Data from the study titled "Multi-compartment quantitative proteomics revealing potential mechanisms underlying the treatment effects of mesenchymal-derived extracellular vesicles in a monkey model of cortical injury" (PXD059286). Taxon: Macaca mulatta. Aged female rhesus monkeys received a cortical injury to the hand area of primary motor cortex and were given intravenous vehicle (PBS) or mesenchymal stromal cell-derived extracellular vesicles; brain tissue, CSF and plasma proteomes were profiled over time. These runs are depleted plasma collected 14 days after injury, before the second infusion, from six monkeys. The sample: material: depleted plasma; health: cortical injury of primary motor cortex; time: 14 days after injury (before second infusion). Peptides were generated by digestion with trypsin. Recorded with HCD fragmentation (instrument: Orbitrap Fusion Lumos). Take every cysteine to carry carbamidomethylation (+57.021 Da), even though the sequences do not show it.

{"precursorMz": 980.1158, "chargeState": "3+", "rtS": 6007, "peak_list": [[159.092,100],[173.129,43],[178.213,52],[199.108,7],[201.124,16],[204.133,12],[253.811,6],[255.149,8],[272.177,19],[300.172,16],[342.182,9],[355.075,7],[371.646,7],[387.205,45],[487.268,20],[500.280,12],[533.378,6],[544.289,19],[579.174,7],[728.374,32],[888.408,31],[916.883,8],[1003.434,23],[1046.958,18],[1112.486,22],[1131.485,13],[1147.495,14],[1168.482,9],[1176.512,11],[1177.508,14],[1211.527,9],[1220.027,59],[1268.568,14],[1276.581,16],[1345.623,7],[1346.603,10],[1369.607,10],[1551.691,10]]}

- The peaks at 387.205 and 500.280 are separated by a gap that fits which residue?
  A residue mass of 113.084, that of leucine or isoleucine (L/I), matches the observed gap of 113.075.

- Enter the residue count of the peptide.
  26 residues in total.

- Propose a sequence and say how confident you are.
  1. SIWLSQMSCSGREATLQDCPSGPWGK (confident)

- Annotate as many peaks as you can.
  159.092 (immonium W), 1220.027 (y(22)²⁺), 387.205 (b(3)), 173.129 (a(2)), 728.374 (y(7)), 888.408 (y(8)), 1003.434 (y(9)), 1112.486 (y(20)²⁺), 487.268 (y(4)), 272.177 (internal IW-CO), 544.289 (y(5)), 1046.958 (y(19)²⁺), 1276.581 (y(23)²⁺), 300.172 (internal IW), 201.124 (b(2)), 1131.485 (y(10)), 500.280 (b(4)), 204.133 (y(2)), 1176.512 (y(21)²⁺), 1369.607 (y(24)²⁺), 1211.527 (y(22)-NH3²⁺), 1345.623 (y(12))

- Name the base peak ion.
  It is immonium W at m/z 159.092: the immonium ion of tryptophan.

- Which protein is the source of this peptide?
  CD5 molecule like (CD5L, A0A5F8AC66), residues 200 to 225 (not unique: other genes encoding it, 1).

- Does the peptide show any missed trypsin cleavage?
  The chain stayed uncut after R12, which makes 1.